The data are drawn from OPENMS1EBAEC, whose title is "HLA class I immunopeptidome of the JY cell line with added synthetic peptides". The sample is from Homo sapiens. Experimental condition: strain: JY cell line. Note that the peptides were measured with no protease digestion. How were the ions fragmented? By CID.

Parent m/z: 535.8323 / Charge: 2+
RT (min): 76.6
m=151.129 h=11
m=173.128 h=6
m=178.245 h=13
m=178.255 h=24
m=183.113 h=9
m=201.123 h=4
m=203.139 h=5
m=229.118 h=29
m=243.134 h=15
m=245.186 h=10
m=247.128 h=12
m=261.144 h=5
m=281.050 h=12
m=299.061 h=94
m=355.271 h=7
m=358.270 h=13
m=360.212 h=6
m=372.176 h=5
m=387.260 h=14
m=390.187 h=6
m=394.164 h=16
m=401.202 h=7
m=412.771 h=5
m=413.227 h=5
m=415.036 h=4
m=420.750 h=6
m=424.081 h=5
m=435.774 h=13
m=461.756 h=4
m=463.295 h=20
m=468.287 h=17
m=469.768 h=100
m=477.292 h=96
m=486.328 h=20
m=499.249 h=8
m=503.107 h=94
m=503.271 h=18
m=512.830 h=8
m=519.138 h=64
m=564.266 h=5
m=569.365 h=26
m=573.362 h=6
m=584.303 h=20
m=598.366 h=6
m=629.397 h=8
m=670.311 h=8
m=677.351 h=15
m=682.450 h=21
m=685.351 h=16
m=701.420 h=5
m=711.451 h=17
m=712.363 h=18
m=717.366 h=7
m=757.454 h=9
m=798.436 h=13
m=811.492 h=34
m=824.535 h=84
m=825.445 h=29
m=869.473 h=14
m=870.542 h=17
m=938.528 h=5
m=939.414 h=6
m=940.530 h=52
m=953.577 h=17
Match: SIIQRLLEV
Probability correct: 99%
Mass error: +0.5 ppm | Cleavages seen: 7 of 8 | Source protein: Serine/threonine-protein phosphatase PP1-gamma catalytic subunit (PPP1CC, P36873) | Stretches of unproven order: S1-I2
Fragment matches: y2 = 247.128; y3 = 360.212; y5 = 629.397; y6 = 757.454; y7 = 870.542; y7 2+ = 435.774; b2 = 201.123; b5 = 598.366; b6 = 711.451; b7 = 824.535; b7 2+ = 412.771; b8 = 953.577; b8 2+ = 477.292; y2-H2O = 229.118; b2-H2O = 183.113; b8-H2O 2+ = 468.287; a2 = 173.128